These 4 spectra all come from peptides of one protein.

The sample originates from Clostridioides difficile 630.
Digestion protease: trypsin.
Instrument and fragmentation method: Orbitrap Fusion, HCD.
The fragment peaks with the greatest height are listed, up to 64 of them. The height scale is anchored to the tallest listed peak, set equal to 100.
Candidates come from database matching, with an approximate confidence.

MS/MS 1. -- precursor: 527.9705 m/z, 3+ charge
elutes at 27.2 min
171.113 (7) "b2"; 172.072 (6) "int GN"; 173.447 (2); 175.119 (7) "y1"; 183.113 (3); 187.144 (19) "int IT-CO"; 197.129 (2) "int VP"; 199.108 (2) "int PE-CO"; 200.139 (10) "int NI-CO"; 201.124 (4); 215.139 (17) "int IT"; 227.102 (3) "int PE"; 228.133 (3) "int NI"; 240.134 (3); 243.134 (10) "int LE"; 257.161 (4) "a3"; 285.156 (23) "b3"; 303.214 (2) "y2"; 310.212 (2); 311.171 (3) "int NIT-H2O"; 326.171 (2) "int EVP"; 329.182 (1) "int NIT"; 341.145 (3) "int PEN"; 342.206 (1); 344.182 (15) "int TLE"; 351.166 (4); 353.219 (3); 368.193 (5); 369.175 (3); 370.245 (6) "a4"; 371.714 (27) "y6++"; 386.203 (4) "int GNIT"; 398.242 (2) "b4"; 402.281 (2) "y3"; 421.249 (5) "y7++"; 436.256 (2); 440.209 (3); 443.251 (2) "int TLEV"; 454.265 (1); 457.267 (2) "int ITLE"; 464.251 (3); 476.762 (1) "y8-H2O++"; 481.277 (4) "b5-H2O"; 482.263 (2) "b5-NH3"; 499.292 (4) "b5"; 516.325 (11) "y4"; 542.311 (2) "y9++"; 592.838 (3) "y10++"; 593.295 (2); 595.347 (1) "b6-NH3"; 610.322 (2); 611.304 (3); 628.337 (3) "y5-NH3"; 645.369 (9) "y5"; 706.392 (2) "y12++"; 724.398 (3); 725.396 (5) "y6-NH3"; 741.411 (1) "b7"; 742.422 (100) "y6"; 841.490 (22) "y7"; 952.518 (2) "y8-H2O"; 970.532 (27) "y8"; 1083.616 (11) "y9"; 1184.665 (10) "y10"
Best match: IGNITLEVPENVKR, firm

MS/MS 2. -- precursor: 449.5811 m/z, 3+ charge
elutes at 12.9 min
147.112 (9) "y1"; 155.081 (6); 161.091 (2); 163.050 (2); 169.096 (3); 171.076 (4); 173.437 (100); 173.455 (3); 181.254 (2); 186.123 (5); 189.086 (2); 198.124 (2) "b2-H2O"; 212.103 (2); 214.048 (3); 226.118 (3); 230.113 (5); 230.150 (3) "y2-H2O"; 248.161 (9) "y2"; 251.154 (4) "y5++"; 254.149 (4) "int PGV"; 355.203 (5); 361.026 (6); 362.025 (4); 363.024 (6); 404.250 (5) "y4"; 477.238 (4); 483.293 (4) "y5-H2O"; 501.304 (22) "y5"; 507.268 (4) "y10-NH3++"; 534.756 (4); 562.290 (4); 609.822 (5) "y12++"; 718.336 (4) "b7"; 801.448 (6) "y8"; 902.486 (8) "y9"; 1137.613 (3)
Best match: KSTQTGDKPGVTK, firm

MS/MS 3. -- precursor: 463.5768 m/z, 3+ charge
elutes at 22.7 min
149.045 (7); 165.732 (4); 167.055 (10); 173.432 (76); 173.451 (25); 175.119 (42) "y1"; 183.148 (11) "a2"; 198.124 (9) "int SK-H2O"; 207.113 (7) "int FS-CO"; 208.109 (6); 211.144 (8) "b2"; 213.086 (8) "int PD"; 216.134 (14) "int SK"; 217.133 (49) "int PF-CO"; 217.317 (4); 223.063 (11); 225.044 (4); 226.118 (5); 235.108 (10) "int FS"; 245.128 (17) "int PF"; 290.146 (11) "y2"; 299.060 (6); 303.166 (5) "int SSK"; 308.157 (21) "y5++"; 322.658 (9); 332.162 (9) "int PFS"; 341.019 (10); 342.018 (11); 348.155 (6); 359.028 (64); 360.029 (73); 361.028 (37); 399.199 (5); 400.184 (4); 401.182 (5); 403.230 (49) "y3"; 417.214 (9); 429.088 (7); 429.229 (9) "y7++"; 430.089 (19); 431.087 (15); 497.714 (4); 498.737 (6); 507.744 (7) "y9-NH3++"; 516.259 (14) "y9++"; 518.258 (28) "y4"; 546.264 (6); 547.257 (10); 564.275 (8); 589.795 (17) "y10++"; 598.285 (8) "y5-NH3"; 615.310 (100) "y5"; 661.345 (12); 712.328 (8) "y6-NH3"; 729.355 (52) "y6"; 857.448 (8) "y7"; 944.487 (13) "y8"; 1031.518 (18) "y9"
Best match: IPFSSKNPDIDR, firm

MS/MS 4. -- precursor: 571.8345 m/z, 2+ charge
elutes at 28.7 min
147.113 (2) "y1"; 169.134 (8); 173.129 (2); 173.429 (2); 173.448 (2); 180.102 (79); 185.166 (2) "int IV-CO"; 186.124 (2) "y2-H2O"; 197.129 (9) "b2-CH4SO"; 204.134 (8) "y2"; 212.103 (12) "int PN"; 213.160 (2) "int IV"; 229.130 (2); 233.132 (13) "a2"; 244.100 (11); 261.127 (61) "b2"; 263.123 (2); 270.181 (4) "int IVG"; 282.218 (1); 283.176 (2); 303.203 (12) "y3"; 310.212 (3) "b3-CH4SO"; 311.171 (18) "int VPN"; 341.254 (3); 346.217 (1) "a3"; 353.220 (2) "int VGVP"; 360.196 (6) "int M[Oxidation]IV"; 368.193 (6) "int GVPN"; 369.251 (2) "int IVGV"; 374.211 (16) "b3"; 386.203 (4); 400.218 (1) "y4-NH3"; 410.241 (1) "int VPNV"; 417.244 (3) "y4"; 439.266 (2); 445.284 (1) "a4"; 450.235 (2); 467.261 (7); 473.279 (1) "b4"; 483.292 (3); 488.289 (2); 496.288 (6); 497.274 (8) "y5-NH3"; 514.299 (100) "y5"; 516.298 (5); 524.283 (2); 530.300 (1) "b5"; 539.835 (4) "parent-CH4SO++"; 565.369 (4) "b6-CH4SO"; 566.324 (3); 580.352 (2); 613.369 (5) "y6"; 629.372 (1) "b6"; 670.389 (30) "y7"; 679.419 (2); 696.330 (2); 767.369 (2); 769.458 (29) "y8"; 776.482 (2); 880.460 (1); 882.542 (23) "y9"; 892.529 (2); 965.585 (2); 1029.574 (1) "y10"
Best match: IM[Oxidation]IVGVPNVGK, firm

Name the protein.
Ribosome biogenesis GTPase A (CD630_12580, Q18BC0).

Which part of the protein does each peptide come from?
IPFSSKNPDIDR (39-50), IMIVGVPNVGK (127-137), KSTQTGDKPGVTK (148-160), IGNITLEVPENVKR (276-289).

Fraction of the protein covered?
Of 289 residues, they cover 50 (17%).